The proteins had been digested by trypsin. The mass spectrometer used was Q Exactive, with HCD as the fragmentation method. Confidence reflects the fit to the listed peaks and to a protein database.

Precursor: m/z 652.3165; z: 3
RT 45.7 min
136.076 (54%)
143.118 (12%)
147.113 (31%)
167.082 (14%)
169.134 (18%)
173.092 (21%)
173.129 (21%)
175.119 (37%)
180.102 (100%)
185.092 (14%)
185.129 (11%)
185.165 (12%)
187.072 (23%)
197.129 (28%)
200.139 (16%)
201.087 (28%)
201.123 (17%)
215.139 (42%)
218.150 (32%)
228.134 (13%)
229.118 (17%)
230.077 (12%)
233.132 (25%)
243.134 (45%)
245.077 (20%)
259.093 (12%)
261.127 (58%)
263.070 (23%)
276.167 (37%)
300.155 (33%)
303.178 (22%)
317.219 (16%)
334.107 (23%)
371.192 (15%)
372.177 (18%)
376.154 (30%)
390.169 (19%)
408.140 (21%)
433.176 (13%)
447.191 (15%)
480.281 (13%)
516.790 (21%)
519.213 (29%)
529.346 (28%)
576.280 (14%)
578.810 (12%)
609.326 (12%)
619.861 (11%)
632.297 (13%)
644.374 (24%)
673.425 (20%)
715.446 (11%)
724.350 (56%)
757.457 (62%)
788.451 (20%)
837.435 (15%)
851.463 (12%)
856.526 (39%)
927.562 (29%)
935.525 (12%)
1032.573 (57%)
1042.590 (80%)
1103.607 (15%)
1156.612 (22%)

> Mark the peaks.
y1+ +K (147.113) | y2+ +A (218.150) | y3+ +V (317.219) | y4+ +Y (480.281) | y5+ +E (609.326) | y6+ +D (724.350) | y7+ +I (837.435) | b2+ +M(+15.99)L (261.127) | b3+ +E (390.169) | b4+ +E (519.213) | b5+ +I (632.297) | y2-H2O+ (200.139) | y2-NH3+ (201.123) | b2-CH4SO+ (197.129) | a2+ (233.132) | internal EIG (300.155) | internal LEE (372.177) | internal DEY (408.140) | imm Y (136.076)

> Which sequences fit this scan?
#1 M(+15.99)LEEIGSLDNIDEYVAK	almost certain, 99%

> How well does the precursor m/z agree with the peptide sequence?
The deviation from the calculated m/z of 652.3153 is +1.8 ppm.